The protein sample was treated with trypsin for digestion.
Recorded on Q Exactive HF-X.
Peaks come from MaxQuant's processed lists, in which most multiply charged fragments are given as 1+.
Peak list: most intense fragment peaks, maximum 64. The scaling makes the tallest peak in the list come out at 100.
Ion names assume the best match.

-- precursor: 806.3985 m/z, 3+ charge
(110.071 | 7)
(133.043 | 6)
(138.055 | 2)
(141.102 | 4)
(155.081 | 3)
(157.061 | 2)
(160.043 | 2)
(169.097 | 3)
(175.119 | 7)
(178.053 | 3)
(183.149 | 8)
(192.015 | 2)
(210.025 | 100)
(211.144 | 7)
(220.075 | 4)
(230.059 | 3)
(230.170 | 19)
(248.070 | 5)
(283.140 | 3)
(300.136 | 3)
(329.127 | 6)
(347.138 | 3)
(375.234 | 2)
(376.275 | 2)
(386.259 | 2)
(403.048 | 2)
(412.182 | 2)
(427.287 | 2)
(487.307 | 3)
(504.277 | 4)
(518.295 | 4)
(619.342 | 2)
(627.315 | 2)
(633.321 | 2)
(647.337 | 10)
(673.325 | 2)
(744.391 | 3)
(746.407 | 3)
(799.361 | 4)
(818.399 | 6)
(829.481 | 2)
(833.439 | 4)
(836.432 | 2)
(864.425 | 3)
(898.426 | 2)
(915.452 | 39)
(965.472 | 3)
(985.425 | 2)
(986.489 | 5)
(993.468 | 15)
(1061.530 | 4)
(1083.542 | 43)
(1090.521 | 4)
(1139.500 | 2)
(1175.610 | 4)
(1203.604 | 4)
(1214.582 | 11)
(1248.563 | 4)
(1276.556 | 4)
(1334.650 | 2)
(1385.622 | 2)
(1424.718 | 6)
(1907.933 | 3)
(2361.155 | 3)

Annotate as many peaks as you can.
mz,ion
175.119,y(1)
375.234,y(3)
504.277,y(4)
633.321,y(5)
818.399,y(7)
915.452,y(8)
986.489,y(9)
1083.542,y(10)
1214.582,y(11)
1424.718,y(13)
248.070,b(2)
347.138,b(3)
864.425,b(5)
993.468,b(6)
1090.521,b(7)
1203.604,b(8)
1334.650,b(9)
898.426,y(8)-17
230.059,b(2)-18
329.127,b(3)-18
133.043,a(1)
220.075,a(2)
836.432,a(5)
965.472,a(6)
1175.610,a(8)
141.102,internal PA-28
155.081,internal PG
169.097,internal PA
183.149,internal PI-28
211.144,internal PI
283.140,internal PGQ
300.136,internal MPA
412.182,internal PGQE
487.307,internal K(tmt)E
518.295,internal C(cam)K(tmt)
647.337,internal C(cam)K(tmt)E
744.391,internal C(cam)K(tmt)EP
746.407,internal VC(cam)K(tmt)E
230.170,tag ion

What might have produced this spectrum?
C(cam)SVC(cam)K(tmt)EPIMPAPGQEETVR
P(correct): 99%

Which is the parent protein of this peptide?
Lipoma-preferred partner (LPP, Q93052), residues 536 to 554.

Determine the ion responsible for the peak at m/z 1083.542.
That's y(10) at m/z 1083.542, in other words the last 10 residues (PAPGQEETVR), charge 1+.

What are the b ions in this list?
b2, b3, b5, b6, b7, b8 and b9.

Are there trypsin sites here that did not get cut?
Missed sites: 1, after K5.